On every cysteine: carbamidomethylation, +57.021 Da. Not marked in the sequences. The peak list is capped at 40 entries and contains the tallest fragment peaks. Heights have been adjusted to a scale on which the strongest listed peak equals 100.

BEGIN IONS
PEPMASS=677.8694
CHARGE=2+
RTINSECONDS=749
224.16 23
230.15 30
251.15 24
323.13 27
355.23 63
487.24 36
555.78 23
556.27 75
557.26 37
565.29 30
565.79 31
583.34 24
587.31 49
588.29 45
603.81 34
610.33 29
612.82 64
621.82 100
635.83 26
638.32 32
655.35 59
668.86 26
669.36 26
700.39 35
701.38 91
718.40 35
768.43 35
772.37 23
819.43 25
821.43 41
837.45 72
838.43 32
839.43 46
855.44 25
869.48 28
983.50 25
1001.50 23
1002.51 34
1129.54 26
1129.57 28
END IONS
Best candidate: LIQYHLTQQT(-h2o)K
Probability correct: 75%
Runners-up: LIQYHLT(-h2o)QQTK (prob. 10%)
Peak assignments for the first candidate: [(230.15, "y2"), (355.23, "b3"), (555.78, "y9-H2O^2+"), (556.27, "y9-NH3^2+"), (587.31, "y5"), (612.82, "y10-NH3^2+"), (638.32, "b5-NH3"), (655.35, "b5"), (668.86, "p-H2O^2+"), (669.36, "p-NH3^2+"), (700.39, "y6"), (768.43, "b6"), (819.43, "y7-H2O"), (837.45, "y7"), (869.48, "b7"), (983.50, "y8-NH3")]

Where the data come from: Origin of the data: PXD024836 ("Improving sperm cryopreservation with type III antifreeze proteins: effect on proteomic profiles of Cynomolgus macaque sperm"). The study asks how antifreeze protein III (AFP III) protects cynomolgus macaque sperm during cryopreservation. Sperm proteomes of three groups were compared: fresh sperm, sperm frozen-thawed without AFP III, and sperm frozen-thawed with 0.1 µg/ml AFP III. The sample: organism: Macaca fascicularis; material: sperm. Digest: trypsin. Analysis was carried out on timsTOF Pro.